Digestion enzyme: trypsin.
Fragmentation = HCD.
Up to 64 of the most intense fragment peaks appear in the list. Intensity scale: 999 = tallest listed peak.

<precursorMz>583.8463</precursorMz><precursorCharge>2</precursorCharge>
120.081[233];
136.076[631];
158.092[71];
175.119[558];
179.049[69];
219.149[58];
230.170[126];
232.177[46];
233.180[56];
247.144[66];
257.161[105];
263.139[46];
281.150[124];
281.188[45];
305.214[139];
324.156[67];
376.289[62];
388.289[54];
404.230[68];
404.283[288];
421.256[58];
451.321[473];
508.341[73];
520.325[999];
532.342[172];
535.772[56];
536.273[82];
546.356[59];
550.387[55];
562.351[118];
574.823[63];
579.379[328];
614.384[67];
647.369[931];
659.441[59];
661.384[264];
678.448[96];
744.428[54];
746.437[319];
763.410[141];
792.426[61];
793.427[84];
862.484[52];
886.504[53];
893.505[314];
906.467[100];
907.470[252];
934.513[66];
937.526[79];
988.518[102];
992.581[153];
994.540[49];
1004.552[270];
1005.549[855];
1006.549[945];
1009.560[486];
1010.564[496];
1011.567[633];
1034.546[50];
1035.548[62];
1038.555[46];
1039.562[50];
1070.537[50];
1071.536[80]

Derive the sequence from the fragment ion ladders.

For the precursor at m/z 583.8463 in charge state 2+, the neutral mass is 1165.678 Da.

Starting from water plus a proton (19.018), the y series reads from the C-terminus:
y1 175.119: +156.101 = R
y3 421.256: +246.137 = a gap (could be F + V, in either order)
y4 520.325: +99.069 = V
y6 763.410: +243.085 = a gap (could be D + Q, or E + N, or G + W, in either order)
Difference between MH+ and the last y ion: 403.28 = V with the terminal +304.21

Take a proton (1.007) as the start and read the b series from the N-terminus:
b1 404.283: +403.276 = V with the terminal +304.21
b2 532.342: +128.059 = Q
b3 647.369: +115.027 = D
b4 746.437: +99.068 = V
b5 893.505: +147.068 = F
b6 992.581: +99.076 = V
The gap from the last b ion to the whole peptide (MH+, less water) is 156.09, which corresponds to R

Match: [TMTpro]-VQDVFVR, calculated mass 1165.678 Da.

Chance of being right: 0.99
Interpreted peaks:
y1 175.12
y3 421.26
y4 520.33
y6 763.41
b1 404.28
b2 532.34
b3 647.37
b4 746.44
b5 893.51
b6 992.58
y1-NH3 158.09
y2-NH3 257.16
y3-NH3 404.23
a1 376.29
imm(F) 120.08
whole tag 305.21